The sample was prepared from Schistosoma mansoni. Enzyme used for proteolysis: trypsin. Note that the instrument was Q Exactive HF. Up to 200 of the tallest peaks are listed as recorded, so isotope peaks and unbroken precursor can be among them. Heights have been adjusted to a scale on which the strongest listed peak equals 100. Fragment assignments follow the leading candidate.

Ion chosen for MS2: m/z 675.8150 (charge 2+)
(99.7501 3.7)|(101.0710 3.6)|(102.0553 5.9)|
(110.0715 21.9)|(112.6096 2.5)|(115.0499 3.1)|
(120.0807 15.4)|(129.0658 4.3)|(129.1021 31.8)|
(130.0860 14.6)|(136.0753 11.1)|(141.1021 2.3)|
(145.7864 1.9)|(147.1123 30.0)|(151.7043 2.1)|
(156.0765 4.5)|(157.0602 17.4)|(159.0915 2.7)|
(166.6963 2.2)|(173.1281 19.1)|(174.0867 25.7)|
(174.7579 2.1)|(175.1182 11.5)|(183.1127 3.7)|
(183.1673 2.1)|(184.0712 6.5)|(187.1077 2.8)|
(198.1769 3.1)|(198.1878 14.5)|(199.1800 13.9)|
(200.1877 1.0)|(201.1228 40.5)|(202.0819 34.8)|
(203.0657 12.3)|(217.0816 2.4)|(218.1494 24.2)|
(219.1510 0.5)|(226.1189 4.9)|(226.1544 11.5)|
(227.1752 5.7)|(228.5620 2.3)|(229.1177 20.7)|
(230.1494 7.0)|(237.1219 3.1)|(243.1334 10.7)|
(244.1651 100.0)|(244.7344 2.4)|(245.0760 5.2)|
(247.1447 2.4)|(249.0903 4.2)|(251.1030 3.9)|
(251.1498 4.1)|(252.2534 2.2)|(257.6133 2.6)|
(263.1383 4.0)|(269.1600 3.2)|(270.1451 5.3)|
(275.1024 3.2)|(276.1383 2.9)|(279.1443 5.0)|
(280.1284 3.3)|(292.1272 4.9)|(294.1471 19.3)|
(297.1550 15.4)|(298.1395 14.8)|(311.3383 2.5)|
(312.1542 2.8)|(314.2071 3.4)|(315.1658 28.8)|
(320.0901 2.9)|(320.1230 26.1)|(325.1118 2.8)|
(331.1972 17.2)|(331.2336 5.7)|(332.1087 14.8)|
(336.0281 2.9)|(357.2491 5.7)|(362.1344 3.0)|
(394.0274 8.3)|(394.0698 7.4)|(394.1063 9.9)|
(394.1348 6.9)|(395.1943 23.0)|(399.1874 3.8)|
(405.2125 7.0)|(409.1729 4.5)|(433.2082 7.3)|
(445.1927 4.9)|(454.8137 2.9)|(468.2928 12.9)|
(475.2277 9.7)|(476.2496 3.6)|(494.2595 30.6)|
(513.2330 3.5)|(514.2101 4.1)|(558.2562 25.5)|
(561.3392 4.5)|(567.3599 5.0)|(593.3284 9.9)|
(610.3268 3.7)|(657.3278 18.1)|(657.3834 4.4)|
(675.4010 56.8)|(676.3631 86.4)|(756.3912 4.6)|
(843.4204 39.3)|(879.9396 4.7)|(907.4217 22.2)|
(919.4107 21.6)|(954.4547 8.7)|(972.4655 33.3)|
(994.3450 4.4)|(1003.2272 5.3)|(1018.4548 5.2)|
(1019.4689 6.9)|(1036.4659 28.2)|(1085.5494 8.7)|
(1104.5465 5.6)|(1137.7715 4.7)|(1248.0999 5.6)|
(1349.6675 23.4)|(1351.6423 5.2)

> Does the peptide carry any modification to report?
Yes. To report: oxidation on M10.

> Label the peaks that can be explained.
102.0553 = immonium E | 129.1021 = y(1)-H2O | 130.0860 = y(1)-NH3 | 136.0753 = immonium Y | 147.1123 = y(1) | 174.0867 = a(2) | 184.0712 = b(2)-H2O | 202.0819 = b(2) | 230.1494 = y(2)-CH4SO | 276.1383 = y(2)-H2O | 294.1471 = y(2) | 297.1550 = b(3)-H2O | 298.1395 = b(3)-NH3 | 315.1658 = b(3) | 331.1972 = y(3)-CH4SO | 395.1943 = y(3) | 494.2595 = y(4)-CH4SO | 513.2330 = b(5)-H2O | 514.2101 = b(5)-NH3 | 558.2562 = y(4) | 593.3284 = y(5)-CH4SO | 657.3278 = y(5) | 756.3912 = y(6)-CH4SO | 843.4204 = y(7)-CH4SO | 907.4217 = y(7) | 972.4655 = y(8)-CH4SO | 1018.4548 = y(8)-H2O | 1036.4659 = y(8) | 1085.5494 = y(9)-CH4SO

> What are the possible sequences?
NSLESYVYTM(ox)K
Conf.: confident
Alternative assignments: none

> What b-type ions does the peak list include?
b2 and b3.